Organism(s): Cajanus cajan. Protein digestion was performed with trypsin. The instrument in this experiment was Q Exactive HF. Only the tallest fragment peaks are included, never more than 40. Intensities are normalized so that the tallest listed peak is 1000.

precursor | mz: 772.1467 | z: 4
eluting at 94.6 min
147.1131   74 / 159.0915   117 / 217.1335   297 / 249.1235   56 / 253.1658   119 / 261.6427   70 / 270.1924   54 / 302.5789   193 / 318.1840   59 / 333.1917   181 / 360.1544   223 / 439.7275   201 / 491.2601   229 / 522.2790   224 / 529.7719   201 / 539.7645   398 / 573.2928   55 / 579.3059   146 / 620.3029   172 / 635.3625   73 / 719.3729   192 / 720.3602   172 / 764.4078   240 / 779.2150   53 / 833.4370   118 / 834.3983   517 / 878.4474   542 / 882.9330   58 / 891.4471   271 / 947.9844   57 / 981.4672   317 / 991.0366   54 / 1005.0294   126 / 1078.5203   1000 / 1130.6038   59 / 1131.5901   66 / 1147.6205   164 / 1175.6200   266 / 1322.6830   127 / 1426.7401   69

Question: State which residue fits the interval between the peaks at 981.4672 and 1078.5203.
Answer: Gap 97.0531: proline (P), residue mass 97.0528.

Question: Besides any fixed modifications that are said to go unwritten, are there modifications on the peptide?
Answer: Modifications to report: none.

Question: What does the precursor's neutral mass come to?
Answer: Evaluating 4 × (m/z − 1.00728) gives 3084.558 Da.

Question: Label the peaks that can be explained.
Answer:
147.1131 y1
333.1917 y2
491.2601 y4
620.3029 y5
719.3729 y6
834.3983 y7
981.4672 y8
1078.5203 y9
539.7645 y9²⁺
270.1924 b2
522.2790 b4
261.6427 b4²⁺
635.3625 b5
318.1840 b5²⁺
764.4078 b6
878.4474 b7
439.7275 b7²⁺
1175.6200 b10
1322.6830 b11
891.4471 b15²⁺
947.9844 b16²⁺
253.1658 b2-NH3
529.7719 b9-H2O²⁺
579.3059 b10-H2O²⁺
882.9330 b15-NH3²⁺
1147.6205 a10
360.1544 int(PFD)
159.0915 imm(W)

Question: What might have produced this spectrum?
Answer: LRHDLENPTVFSKEDLLPFDVEGTWK, probability 99%

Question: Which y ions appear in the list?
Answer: y1, y2, y4, y5, y6, y7, y8 and y9.